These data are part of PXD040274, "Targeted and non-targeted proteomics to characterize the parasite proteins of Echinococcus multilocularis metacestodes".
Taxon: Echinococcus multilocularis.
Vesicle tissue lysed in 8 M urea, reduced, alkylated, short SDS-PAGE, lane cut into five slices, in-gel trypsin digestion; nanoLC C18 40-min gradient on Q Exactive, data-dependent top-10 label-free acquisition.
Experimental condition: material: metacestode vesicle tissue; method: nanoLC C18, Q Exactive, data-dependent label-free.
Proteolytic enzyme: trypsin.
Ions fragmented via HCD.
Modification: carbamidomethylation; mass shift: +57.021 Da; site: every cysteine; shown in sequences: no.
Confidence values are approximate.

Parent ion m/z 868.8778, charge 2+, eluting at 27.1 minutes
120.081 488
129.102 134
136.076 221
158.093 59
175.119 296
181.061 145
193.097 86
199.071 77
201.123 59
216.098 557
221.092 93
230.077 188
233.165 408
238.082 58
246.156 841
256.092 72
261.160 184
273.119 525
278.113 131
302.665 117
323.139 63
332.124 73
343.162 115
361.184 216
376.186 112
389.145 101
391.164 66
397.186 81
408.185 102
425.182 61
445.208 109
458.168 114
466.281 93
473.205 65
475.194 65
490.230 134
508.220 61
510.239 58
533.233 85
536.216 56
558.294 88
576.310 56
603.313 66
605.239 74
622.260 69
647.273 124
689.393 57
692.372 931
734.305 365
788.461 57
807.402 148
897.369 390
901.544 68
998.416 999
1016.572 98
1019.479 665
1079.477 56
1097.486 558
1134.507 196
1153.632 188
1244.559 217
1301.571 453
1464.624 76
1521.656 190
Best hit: SQGYGFVTYSNGDDAR [confident, 99%]
Matched intensity: 58% | Bonds covered: 13 of 15 | Observed mass: 1735.741 Da | Order not shown by the fragments: S1-Q2, G12-D13
Annotated peaks: y9 (998.416); y2 (246.156); y10 (1097.486); b2 (216.098); b3 (273.119); imm F (120.081); y12 (1301.571); y8 (897.369); y7 (734.305); y1 (175.119); imm Y (136.076); y11 (1244.559); y3 (361.184); y14 (1521.656); int. GYG (278.113); y6 (647.273); int. GY (221.092); int. GY-CO (193.097); y5 (533.233); b2-NH3 (199.071); b3-NH3 (256.092); b6-H2O (622.260); b5-H2O (475.194); int. GYGF (425.182); int. VT (201.123); y1-NH3 (158.093); y10-H2O (1079.477)
Looks chimeric with: LDKGAVHDIVLVGGSTR [z=2] - y6 (576.310); y7 (689.393); y8 (788.461); y9 (901.544); y10 (1016.572); y11 (1153.632)